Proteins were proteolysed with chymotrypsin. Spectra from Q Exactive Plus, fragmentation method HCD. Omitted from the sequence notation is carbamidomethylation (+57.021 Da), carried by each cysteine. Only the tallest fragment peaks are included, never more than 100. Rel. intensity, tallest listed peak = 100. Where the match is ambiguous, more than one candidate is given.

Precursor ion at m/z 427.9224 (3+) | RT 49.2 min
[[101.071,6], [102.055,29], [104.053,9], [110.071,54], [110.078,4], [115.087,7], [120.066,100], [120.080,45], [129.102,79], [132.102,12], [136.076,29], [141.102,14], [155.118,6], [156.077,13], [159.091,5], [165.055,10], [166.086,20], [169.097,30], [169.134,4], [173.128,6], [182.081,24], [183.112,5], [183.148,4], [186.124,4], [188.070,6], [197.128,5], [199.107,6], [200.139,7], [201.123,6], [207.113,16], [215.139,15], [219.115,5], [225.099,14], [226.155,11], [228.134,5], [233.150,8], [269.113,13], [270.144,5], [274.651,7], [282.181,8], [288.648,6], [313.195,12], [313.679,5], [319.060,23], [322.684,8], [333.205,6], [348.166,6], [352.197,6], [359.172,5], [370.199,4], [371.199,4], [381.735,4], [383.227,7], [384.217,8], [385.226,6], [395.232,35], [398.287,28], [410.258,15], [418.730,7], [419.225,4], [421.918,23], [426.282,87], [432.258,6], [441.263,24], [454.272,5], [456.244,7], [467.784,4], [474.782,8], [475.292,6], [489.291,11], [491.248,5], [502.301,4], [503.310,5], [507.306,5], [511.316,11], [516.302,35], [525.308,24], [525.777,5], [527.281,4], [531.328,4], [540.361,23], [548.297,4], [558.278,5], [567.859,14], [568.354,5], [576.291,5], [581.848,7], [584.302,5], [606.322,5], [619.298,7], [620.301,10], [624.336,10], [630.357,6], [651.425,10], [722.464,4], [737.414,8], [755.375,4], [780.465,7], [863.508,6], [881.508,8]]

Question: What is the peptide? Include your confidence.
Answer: RVGIPKETPALT - very high, 99%

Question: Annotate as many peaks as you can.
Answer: 102.055: y1-H2O, 120.066: y1, 120.080: b2-NH3++, 215.139: y2-H2O, 233.150: y2, 270.144: TPA internal, 282.181: PAL internal, 313.195: b3, 381.735: b7-H2O++, 383.227: y4-H2O, 398.287: a4, 421.918: precursor-H2O+++, 426.282: b4, 432.258: b8-H2O++, 441.263: b8++, 456.244: PKET internal, 516.302: b10-H2O++, 525.308: b10++, 581.848: b11++, 624.336: PKETPA internal, 651.425: b6, 780.465: b7, 863.508: b8-H2O, 881.508: b8

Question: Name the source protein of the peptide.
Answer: 3-ketoacyl-CoA thiolase, mitochondrial (ACAA2, P42765), residues 76 to 87.